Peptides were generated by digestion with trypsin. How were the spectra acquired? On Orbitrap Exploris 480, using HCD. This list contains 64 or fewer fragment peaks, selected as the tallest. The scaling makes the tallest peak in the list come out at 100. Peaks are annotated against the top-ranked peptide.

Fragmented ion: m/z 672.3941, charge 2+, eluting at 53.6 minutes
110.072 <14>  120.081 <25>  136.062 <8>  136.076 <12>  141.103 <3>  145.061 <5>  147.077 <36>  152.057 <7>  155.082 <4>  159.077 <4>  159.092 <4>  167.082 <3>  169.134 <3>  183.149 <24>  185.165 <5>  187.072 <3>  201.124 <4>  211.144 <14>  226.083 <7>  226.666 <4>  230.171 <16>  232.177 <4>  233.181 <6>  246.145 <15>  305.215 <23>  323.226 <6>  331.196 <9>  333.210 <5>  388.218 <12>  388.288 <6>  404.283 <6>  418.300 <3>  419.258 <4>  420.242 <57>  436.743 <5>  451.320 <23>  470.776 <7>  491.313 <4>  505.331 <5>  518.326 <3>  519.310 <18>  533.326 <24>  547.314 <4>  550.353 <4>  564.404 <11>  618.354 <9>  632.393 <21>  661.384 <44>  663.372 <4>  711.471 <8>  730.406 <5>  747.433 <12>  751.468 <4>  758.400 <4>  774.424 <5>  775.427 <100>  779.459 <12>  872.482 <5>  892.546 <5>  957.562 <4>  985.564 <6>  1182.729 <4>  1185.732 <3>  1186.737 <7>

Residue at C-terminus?
Q (glutamine).

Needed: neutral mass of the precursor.
From (m/z − 1.00728) × 2 we get 1342.774 Da.

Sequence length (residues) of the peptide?
9 residues long.

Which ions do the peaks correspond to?
147.077 [y1], 183.149 [internal PI-CO], 211.144 [internal PI], 246.145 [y2], 305.215 [intact tag], 420.242 [b1], 505.331 [a2], 533.326 [b2], 661.384 [b3], 747.433 [a4], 758.400 [b4-NH3], 775.427 [b4], 872.482 [b5], 985.564 [b6]

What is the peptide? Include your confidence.
(tmtpro)-DLQNPIIVQ
Certainty: 0.99